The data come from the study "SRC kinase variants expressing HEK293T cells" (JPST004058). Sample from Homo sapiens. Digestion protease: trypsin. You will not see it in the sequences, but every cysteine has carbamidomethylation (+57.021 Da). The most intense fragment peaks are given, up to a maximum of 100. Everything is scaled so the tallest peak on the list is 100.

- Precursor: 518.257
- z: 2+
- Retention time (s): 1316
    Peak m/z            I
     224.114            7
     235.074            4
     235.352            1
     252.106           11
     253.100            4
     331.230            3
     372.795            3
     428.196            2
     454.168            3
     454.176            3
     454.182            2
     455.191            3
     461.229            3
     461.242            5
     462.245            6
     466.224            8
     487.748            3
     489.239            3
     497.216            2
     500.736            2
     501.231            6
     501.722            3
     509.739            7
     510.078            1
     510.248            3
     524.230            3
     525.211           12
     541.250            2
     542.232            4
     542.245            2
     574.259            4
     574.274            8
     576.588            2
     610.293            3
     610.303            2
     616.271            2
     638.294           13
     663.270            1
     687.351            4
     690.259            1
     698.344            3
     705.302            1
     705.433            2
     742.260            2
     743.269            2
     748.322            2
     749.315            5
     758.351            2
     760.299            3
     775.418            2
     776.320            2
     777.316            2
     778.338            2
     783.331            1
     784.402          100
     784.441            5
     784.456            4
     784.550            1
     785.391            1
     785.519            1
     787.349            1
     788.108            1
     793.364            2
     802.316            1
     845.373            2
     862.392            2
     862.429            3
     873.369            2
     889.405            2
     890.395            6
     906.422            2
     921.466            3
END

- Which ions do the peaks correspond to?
  a2: 224.114
b2: 252.106
y3: 331.230
PLY(ph) internal: 454.176
y7++: 461.229
b4: 462.245
p-NH3++: 509.739
PLY(ph)A internal: 525.211
y4: 574.259
PLY(ph)AL internal: 638.294
y5: 687.351
a6: 748.322
b6: 776.320
y6: 784.402
b7: 889.405
y7: 921.466

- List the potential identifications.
  NHPLY(ph)ALK - high, 99%

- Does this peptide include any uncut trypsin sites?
  It has none.

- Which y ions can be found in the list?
  y3, y4, y5, y6 and y7.

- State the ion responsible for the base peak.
  The peak at m/z 784.402 belongs to y6, i.e. the last 6 residues (PLYALK), charge 1+.